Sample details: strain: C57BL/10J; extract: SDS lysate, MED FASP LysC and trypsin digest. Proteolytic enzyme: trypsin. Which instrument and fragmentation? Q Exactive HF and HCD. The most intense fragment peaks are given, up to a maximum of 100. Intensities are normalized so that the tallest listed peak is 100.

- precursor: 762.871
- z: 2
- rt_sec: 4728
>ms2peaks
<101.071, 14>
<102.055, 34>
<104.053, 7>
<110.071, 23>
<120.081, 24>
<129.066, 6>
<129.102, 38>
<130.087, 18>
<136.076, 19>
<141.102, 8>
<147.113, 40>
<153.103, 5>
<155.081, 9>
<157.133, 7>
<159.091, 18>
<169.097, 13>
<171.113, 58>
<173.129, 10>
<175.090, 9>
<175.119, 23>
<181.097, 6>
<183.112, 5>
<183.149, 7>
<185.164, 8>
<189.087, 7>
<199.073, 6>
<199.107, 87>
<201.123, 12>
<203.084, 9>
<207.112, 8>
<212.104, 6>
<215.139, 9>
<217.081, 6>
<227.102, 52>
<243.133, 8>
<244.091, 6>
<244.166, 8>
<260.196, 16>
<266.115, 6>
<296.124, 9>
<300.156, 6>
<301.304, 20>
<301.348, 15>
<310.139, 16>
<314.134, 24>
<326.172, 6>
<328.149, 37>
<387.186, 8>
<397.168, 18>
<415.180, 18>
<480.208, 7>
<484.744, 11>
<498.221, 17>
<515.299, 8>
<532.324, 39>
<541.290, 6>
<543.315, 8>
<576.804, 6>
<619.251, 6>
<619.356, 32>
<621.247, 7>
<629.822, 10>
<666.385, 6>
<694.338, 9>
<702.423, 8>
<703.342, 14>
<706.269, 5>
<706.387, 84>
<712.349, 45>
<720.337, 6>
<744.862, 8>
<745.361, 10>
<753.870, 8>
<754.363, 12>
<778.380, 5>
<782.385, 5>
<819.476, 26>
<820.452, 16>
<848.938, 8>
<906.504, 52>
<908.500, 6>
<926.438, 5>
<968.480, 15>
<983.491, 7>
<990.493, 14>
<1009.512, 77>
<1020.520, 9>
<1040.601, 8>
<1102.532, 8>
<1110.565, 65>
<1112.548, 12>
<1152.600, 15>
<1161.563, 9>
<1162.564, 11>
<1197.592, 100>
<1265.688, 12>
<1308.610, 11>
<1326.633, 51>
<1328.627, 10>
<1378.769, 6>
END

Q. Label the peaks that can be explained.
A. 175.119 is y1, 532.324 is y4, 619.356 is y5, 706.387 is y6, 819.476 is y7, 906.504 is y8, 1009.512 is y9, 1110.565 is y10, 1197.592 is y11, 1326.633 is y12, 712.349 is y13^2+, 199.107 is b2, 328.149 is b3, 415.180 is b4, 706.269 is b7, 515.299 is y4-NH3, 703.342 is y13-H2O^2+, 181.097 is b2-H2O, 310.139 is b3-H2O, 397.168 is b4-H2O, 498.221 is b5-H2O, 171.113 is a2, 300.156 is a3, 387.186 is a4, 753.870 is parent-H2O^2+, 754.363 is parent-NH3^2+, 173.129 is SL-CO internal, 183.112 is SL-H2O internal, 189.087 is ST internal, 199.073 is ES-H2O internal, 201.123 is SL internal, 217.081 is ES internal, 227.102 is PE internal, 296.124 is PES-H2O internal, 314.134 is PES internal, 102.055 is imm(E), 120.081 is imm(F)

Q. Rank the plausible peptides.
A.
1. TPESTCSLSSPFLR [0.99]

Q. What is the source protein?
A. Proteasome assembly chaperone 1 (Psmg1, Q9JK23), residues 178 to 191.

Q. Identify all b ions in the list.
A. b2, b3, b4 and b7.

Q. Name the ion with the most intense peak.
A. The annotation at m/z 1197.592 is y11, which stands for the last 11 residues (STCSLSSPFLR), charge 1+.

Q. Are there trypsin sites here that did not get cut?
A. Missed sites: 0.